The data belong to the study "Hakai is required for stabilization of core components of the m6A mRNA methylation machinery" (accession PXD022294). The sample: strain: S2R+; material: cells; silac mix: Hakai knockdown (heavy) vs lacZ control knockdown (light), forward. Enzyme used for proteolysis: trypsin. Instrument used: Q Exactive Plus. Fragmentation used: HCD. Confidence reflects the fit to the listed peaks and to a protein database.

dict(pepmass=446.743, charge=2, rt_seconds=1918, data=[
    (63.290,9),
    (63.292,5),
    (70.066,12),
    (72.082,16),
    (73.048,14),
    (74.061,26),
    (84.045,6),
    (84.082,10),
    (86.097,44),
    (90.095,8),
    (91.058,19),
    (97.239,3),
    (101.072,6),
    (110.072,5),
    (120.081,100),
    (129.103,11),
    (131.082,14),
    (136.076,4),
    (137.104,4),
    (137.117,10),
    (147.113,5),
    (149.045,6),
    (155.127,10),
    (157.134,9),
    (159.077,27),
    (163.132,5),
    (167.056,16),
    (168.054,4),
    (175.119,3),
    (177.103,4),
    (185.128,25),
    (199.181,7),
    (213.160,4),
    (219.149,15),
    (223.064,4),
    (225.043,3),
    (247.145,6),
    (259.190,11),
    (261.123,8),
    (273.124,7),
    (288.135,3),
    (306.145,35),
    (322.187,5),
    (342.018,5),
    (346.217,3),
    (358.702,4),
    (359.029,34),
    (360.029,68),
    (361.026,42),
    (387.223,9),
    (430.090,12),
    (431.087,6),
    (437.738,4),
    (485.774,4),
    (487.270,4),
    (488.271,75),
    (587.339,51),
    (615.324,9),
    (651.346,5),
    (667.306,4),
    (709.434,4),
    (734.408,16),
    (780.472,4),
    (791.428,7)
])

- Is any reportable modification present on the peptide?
  Yes. Modification list: a heavy SILAC label on R8.

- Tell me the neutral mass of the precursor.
  M = (m/z − 1.00728) × 2 = 891.471 Da.

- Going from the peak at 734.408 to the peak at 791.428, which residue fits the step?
  Measured gap 57.020 versus residue mass 57.021: a match to glycine (G).

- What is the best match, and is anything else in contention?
  TGFVTTTR[Label:13C(6)15N(4)]
Posterior probability: 0.99

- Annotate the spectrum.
  72.082: Imm-V, 74.061: a1, 120.081: Imm-F, 131.082: a2, 159.077: b2, 185.128: y1, 219.149: int. FV-CO, 247.145: int. FV, 288.135: b3-H2O, 306.145: b3, 358.702: y6-H2O^2+, 387.223: y3, 437.738: parent-H2O^2+, 488.271: y4, 587.339: y5, 734.408: y6, 791.428: y7

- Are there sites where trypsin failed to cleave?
  Zero.

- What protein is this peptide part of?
  alkaline phosphatase (CG16771, A8E6R0), residues 239 to 246; the same sequence is also encoded elsewhere (other genes: 1).